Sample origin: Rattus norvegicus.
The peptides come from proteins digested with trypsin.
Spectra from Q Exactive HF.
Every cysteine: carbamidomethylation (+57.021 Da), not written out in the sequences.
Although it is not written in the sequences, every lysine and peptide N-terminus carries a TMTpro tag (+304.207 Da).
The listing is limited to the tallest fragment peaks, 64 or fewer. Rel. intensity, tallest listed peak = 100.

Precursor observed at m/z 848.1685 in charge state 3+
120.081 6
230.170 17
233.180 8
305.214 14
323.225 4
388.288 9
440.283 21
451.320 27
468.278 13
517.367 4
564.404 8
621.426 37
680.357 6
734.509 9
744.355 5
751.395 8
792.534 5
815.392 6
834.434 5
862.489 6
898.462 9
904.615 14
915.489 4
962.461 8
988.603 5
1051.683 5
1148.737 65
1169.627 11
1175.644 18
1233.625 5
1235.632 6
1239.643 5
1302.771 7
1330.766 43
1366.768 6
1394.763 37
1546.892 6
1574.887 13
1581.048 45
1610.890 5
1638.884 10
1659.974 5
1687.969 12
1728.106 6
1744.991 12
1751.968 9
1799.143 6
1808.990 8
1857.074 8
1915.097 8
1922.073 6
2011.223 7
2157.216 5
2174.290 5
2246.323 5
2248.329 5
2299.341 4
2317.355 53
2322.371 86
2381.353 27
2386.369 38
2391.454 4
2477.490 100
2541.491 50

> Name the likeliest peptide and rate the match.
YM(+15.99)EAFKPFLGIGLK
Est. probability: 0.99

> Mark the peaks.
{"imm. F": 120.081, "tag ion": 305.214, "a1": 440.283, "y1": 451.320, "b1": 468.278, "y2": 564.404, "y3": 621.426, "b3-CH4SO": 680.357, "y4": 734.509, "b3": 744.355, "b4-CH4SO": 751.395, "b4": 815.392, "b5-CH4SO": 898.462, "y6": 904.615, "b5": 962.461, "y7": 1051.683, "y8": 1148.737, "b6-CH4SO": 1330.766, "a6": 1366.768, "b6": 1394.763, "b8-CH4SO": 1574.887, "y9": 1581.048, "a8": 1610.890, "b8": 1638.884, "b9-CH4SO": 1687.969, "y10": 1728.106, "b10-CH4SO": 1744.991, "b9": 1751.968, "y11": 1799.143, "b10": 1808.990, "b12-CH4SO": 1915.097, "b11": 1922.073, "y13-CH4SO": 2011.223}

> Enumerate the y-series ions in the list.
y1, y2, y3, y4, y6, y7, y8, y9, y10 and y11.

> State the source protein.
Importin subunit beta-1 (Kpnb1, P52296), residues 645 to 658.

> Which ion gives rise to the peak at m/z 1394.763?
The peak at m/z 1394.763 is the ion b6, which here means the first 6 residues (YMEAFK), charge 1+.

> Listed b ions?
b1, b3, b4, b5, b6, b8, b9, b10 and b11.